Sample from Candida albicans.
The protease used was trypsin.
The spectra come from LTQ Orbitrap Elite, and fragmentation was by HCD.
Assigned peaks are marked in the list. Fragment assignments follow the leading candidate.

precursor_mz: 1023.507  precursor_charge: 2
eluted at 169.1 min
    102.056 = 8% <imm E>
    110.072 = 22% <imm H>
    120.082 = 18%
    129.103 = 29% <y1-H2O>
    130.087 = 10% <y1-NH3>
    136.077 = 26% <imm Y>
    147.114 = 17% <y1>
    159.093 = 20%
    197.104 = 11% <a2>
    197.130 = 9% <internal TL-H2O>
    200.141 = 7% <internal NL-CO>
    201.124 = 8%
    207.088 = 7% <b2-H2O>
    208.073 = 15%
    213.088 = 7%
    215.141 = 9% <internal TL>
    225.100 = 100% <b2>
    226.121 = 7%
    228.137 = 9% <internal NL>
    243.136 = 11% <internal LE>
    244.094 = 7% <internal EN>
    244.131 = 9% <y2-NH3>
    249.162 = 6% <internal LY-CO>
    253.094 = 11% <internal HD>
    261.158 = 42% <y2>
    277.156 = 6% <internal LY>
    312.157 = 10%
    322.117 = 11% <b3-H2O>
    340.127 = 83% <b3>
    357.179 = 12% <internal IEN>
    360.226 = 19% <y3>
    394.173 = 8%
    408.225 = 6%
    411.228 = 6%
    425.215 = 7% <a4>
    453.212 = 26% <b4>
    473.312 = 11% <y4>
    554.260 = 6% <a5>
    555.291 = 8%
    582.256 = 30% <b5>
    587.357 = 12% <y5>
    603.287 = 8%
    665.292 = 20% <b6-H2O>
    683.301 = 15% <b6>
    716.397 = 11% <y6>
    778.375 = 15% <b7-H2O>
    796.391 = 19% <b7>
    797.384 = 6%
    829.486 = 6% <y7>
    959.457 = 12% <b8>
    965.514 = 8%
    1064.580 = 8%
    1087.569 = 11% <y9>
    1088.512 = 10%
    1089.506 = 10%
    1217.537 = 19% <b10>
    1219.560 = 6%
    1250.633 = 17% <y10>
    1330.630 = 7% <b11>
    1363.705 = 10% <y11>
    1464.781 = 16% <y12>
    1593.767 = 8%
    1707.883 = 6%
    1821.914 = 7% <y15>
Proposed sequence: SHDLETLYEEIENLVNK (confidence 0.99)
Theoretical neutral mass: 2044.9953 Da; Share of listed intensity explained: 81%; Cleavages seen: 14 of 16; From protein: Large ribosomal subunit protein mL50 (CAALFM_C112280CA, Q5A3N5); Organism: Candida albicans